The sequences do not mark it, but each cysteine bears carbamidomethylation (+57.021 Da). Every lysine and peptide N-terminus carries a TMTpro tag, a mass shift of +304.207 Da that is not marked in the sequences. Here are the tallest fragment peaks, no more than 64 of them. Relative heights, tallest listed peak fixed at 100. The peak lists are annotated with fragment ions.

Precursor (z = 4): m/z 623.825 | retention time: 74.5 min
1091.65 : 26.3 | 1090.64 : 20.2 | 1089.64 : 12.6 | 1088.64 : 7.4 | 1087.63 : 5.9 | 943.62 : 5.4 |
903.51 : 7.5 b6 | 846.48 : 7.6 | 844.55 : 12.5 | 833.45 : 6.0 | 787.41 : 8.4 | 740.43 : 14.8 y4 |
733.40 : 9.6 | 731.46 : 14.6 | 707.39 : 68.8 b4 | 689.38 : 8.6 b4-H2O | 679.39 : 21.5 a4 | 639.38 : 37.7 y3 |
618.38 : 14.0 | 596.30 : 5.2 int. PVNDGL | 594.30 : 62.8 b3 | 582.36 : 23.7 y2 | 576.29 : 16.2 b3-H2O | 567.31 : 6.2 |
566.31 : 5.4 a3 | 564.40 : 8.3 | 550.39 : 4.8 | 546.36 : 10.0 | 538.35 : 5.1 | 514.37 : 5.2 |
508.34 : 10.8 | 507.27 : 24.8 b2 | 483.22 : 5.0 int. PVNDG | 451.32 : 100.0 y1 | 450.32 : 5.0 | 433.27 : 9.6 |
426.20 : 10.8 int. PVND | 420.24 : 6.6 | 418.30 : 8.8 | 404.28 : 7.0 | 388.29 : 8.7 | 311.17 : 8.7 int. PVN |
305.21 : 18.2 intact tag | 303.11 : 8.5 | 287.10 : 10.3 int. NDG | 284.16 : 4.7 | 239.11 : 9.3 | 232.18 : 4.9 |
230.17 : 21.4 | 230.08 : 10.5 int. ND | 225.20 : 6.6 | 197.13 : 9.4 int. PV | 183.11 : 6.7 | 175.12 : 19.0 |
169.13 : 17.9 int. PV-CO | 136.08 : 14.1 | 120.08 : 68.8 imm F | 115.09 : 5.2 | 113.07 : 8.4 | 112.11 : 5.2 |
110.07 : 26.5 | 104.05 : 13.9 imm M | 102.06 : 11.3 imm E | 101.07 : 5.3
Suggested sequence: SDSLPVNDGLESSFTGMK (90%)
Modifications: only the fixed ones | Explained intensity: 60% | Cleavages seen: 8 of 17 | Stretches of unproven order: S1-D2, P5-V6, N7-F14

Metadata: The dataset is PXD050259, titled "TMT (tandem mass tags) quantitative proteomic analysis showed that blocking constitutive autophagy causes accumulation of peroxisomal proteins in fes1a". Sample: Arabidopsis thaliana. Proteins were subjected to digestion with trypsin. These are HCD spectra acquired on Q Exactive HF.